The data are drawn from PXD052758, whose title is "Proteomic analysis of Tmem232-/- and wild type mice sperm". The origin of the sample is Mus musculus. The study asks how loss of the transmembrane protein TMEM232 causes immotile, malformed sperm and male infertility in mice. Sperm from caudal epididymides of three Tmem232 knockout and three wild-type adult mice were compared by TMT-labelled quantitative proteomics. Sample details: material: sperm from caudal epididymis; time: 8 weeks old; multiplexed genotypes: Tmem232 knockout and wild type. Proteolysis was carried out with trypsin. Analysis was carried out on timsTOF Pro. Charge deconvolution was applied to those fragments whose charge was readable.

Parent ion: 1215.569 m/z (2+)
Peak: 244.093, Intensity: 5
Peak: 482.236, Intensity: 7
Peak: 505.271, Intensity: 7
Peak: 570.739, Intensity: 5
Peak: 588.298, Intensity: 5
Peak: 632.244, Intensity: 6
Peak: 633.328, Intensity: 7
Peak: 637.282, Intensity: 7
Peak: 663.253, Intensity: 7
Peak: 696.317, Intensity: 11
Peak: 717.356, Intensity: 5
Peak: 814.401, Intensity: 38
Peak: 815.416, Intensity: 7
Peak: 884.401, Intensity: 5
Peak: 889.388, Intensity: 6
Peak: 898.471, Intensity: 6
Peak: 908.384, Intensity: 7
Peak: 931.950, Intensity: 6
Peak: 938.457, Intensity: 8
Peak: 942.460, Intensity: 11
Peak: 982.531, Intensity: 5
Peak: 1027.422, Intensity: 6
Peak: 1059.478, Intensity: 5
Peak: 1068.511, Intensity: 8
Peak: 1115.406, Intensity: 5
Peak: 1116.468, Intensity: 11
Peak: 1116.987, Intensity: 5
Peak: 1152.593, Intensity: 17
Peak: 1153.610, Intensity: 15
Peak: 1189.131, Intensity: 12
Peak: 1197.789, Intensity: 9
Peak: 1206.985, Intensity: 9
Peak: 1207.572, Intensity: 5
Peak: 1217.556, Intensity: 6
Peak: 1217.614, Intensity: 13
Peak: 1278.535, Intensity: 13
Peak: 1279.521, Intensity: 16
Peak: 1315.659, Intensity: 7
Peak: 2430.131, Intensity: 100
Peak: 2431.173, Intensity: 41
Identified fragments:
y6 717.356
y7 +P 814.401
y8 +Q 942.460
y10 +PL 1152.593
y11 +Y 1315.659
y16(2+) 931.950
b5 696.317
b10 1278.535
prec 2430.131
Likeliest peptide: FC[Carbamidomethyl]FLQC[Carbamidomethyl]TSAYPLQPEDANLR - 0.90
Formula: C107H160N28O33S2 | Theoretical neutral mass: 2429.1144 Da | Backbone bonds with an ion: 7 of 19 | From protein: N-acetylneuraminate-9-phosphate synthase (Nans, Q99J77) | Protein positions: 179-198 | Measured neutral mass: 2429.123 Da | Termini: one end was not made by the enzyme